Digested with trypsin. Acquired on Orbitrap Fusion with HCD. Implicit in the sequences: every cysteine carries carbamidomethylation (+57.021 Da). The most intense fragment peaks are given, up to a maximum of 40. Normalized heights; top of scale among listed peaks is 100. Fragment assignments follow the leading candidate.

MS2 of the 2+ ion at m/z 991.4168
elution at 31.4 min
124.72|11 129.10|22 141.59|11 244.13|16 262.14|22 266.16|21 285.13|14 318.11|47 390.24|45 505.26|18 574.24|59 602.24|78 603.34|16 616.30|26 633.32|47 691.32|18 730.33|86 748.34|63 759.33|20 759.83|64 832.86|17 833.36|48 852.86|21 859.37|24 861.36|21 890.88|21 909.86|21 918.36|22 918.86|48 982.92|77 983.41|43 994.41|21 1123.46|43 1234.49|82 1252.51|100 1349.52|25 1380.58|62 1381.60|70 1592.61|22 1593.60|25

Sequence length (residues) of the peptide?
Peptide length = 16 residues.

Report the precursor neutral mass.
1980.819 Da, where the mass equals 2 times (m/z − 1.00728).

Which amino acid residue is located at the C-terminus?
Lysine, symbol K.

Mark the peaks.
1252.51  y10
730.33  b6
1234.49  b10
602.24  b5
748.34  y6
1380.58  y11
574.24  a5
918.86  b15++ iso1
633.32  y5
318.11  b3
390.24  y3
1123.46  y9
616.30  y5-NH3
1593.60  b13 iso1
1349.52  b11
859.37  b7
918.36  b15++
129.10  y1-H2O
262.14  y2
1592.61  b13
994.41  y8
909.86  b15-NH3++
266.16  int HK
759.33  y12++
505.26  y4
832.86  y13++
244.13  y2-H2O
285.13  int FH

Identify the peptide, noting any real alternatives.
MADFHKEEMDDQDKDK, 0.99

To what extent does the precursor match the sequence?
The error is -0.1 ppm, given a calculated m/z of 991.4169.

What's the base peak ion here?
The ion observed at m/z 1252.51 is y10. It represents the last 10 residues (EEMDDQDKDK), charge 1+.

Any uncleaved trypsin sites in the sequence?
Missed after K6 and K14; count 2.

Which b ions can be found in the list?
b3, b5, b6, b7, b10, b11, b13 and b15.